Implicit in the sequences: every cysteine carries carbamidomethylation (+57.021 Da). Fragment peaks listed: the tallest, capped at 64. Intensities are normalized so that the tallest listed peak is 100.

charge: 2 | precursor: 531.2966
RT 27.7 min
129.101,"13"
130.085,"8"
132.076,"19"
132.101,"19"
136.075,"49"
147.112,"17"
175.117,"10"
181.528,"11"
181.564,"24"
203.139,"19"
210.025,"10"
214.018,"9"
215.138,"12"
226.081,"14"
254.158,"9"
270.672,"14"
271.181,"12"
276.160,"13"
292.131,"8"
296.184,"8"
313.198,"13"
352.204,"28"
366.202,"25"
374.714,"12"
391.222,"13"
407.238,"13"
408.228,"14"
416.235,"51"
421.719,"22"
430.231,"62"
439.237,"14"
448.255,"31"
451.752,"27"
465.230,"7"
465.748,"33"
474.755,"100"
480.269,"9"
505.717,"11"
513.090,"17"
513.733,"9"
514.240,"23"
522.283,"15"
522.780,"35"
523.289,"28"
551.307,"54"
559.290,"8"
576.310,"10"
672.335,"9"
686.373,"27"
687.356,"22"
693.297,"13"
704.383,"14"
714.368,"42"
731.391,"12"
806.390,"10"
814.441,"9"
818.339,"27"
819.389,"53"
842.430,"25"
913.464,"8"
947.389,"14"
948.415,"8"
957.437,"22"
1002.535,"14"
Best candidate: RRPSAYQAL (85%)
Chemical formula: C46H76N16O13 | Theoretical neutral mass: 1060.5778 Da | Bond coverage: 3 of 8 | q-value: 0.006 | Source protein: Macrosialin (CD68, P34810) | Species: Homo sapiens | Measured neutral mass: 1060.579 Da
Ion assignments: y1 at 132.101 | Y immonium at 136.075 | y2 at 203.139 | b5-NH3++ at 276.160 | b2-NH3 at 296.184 | b6++ at 366.202 | b7-NH3++ at 421.719 | b7++ at 430.231 | b8++ at 465.748 | b4-NH3 at 480.269 | precursor-H2O++ at 522.283 | precursor-NH3++ at 522.780 | b5-NH3 at 551.307 | b6-NH3 at 714.368 | b6 at 731.391 | b7-NH3 at 842.430 | b8-NH3 at 913.464

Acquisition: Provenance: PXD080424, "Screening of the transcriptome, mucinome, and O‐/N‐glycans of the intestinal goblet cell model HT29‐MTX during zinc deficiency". The sample is from Homo sapiens. The protease used was trypsin. Data were collected with HCD fragmentation on Orbitrap Eclipse.